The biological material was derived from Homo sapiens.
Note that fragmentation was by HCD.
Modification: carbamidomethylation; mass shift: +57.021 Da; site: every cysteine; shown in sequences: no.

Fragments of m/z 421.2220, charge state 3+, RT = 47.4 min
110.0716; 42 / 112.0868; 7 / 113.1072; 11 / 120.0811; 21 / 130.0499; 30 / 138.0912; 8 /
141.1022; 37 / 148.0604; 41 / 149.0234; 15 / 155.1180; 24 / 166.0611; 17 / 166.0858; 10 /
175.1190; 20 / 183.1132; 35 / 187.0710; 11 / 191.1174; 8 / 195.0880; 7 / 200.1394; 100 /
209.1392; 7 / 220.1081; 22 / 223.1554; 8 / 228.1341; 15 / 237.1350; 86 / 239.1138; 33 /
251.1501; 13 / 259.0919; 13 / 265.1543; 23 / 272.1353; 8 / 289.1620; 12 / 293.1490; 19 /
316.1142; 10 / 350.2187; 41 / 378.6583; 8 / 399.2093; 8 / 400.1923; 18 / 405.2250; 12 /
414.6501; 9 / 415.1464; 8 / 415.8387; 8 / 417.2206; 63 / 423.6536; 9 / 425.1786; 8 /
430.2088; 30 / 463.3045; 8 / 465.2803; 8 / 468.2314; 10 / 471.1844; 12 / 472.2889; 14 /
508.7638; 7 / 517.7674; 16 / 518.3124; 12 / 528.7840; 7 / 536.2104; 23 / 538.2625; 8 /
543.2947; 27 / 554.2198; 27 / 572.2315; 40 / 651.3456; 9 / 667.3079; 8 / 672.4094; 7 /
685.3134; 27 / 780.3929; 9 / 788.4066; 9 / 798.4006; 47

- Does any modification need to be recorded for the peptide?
  No modifications to list.

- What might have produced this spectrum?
  NLVHIITHGEE [0.99]

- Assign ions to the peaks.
  148.0604 y1 | 471.1844 y4 | 572.2315 y5 | 685.3134 y6 | 798.4006 y7 | 468.2314 y8²⁺ | 517.7674 y9²⁺ | 228.1341 b2 | 130.0499 y1-H2O | 259.0919 y2-H2O | 316.1142 y3-H2O | 554.2198 y5-H2O | 667.3079 y6-H2O | 780.3929 y7-H2O | 508.7638 y9-H2O²⁺ | 200.1394 a2 | 350.2187 internal LVH | 425.1786 internal THGE | 463.3045 internal LVHI | 465.2803 internal HIIT | 110.0716 imm(H)

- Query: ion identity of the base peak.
  The ion a2 gives the peak at m/z 200.1394; it corresponds to the first 2 residues (NL), charge 1+, minus CO.

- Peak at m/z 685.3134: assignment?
  m/z 685.3134 is identified as y6, representing the last 6 residues (ITHGEE), charge 1+.